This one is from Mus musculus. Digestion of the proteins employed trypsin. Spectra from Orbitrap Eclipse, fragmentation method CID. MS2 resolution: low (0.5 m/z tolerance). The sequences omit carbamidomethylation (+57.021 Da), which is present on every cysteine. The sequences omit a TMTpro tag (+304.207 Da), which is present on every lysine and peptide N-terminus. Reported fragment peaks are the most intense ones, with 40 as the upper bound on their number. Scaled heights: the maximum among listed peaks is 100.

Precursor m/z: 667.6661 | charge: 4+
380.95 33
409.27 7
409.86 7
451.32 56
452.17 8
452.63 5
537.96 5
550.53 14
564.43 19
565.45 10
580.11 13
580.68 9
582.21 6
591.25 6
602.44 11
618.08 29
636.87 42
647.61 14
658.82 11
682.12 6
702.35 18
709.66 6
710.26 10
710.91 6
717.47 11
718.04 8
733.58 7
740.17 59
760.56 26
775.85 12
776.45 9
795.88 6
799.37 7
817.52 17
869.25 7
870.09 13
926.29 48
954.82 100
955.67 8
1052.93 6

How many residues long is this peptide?
The peptide is 16 residues long.

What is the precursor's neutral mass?
2666.635 Da, where the mass equals 4 times (m/z − 1.00728).

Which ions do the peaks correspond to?
y1+ = 451.32, y2+ = 564.43, y4+ = 760.56, y4++ = 380.95, y5+ = 817.52, y5++ = 409.27, b6++ = 618.08, b7++ = 710.91, b9++ = 795.88, b11++ = 926.29, b12++ = 954.82, b14++ = 1052.93, y10++ or y14+++ = 717.47, y1+ iso1 = 452.17

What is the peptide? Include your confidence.
TIDKPAWLGFLGPVIK [near certain]

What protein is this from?
Ceruloplasmin (Cp, Q61147), residues 83 to 98.

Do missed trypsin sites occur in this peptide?
Zero missed sites.

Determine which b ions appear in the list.
b6, b7, b9, b11, b12 and b14.

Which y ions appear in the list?
y1, y2, y4 and y5.